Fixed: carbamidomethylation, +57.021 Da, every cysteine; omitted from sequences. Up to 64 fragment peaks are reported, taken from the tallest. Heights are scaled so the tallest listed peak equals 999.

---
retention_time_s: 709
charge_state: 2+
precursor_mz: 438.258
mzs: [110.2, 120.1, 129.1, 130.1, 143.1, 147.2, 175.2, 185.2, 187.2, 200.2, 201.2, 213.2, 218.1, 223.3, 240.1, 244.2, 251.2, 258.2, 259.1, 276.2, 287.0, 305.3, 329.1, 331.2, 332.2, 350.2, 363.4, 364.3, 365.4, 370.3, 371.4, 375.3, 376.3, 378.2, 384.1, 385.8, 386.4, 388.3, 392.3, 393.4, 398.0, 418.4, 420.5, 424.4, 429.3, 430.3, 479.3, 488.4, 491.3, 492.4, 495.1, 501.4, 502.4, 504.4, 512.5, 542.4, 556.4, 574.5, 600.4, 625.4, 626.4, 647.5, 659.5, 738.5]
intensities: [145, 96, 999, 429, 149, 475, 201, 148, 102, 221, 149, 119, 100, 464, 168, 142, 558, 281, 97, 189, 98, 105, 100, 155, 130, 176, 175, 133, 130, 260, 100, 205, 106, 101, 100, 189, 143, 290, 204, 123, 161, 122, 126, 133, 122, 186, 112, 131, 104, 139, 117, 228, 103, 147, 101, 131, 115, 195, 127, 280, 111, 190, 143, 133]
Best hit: HLHIVEK
Reliability: confident, 99%
Formula: C40H66N12O10
Calculated monoisotopic mass: 874.5025 Da
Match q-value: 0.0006
Protein match: DUF924-domain-containing protein (A0A913Y268)
Neutral mass: 874.501 Da
Residues whose order the peaks leave open: none
Labelled peaks: 129.1 [y1-18]; 147.2 [y1]; 223.3 [a2]; 251.2 [b2]; 258.2 [y2-18]; 276.2 [y2]; 375.3 [y3]; 388.3 [b3]; 429.3 [precursor-18^2]; 488.4 [y4]; 501.4 [b4]; 502.4 [b4 isotope]; 600.4 [b5]; 625.4 [y5]; 626.4 [y5 isotope]; 738.5 [y6]

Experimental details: Taxonomy: Exaiptasia diaphana. Sample details: material: host tissue fraction (symbionts removed). The sample was digested using trypsin. The fragmentation method was HCD, and the measurements were made on Orbitrap Fusion Lumos. Expect fragment mass errors of up to 0.5 m/z.